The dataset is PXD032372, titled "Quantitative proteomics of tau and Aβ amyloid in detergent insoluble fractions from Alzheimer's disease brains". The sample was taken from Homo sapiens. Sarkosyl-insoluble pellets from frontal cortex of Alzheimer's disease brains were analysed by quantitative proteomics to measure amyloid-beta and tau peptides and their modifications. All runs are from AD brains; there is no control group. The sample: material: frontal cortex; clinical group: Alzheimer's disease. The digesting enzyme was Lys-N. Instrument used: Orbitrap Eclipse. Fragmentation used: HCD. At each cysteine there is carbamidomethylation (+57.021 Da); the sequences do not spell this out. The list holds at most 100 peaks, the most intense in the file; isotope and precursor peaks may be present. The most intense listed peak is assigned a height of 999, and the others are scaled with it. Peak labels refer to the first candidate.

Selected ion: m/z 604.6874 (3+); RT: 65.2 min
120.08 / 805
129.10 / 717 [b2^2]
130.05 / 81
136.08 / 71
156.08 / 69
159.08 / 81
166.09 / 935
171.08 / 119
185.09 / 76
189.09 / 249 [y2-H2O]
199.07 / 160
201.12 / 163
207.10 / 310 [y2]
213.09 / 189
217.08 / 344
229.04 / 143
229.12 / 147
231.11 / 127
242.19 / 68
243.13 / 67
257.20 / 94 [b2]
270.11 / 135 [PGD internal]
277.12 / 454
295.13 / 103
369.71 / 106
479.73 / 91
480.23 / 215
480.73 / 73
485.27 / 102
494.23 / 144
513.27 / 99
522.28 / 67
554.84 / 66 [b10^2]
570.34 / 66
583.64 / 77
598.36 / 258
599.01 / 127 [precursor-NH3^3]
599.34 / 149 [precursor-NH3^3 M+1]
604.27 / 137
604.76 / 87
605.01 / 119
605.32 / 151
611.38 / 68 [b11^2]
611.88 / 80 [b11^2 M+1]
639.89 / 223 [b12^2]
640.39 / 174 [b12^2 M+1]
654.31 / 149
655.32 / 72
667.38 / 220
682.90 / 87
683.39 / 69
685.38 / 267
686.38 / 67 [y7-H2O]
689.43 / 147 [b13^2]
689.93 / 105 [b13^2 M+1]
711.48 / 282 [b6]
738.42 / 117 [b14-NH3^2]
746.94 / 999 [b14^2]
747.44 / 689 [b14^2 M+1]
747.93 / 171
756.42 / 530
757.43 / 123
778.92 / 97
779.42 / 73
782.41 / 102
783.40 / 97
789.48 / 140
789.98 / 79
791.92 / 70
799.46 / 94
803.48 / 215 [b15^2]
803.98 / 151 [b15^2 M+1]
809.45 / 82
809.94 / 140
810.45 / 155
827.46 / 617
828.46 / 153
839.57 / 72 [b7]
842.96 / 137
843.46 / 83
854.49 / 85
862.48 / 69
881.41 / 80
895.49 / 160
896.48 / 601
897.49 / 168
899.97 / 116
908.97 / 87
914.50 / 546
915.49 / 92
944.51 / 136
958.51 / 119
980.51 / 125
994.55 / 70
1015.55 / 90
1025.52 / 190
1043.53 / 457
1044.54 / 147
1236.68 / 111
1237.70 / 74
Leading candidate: KKIEVIKPGDLGVDLTS (99%)
Modifications: none; Chemical formula: C81H142N20O26; Theoretical neutral mass: 1811.0404 Da; Error: -0.0 ppm; Bonds covered: 9 of 16; From protein: Electron transfer flavoprotein subunit beta (ETFB, P38117); Protein positions: 204-220; Species: Homo sapiens; Residues the ladder does not order: I3-I6, P8-D10, T16-S17
Probably co-isolated: KGLGEISAASEF/2 at m/z 604.81, with y1 166.09, y2 295.13, b5 485.27, b7 685.38, b8 756.42, b9 827.46, b10 914.50, b11 1043.53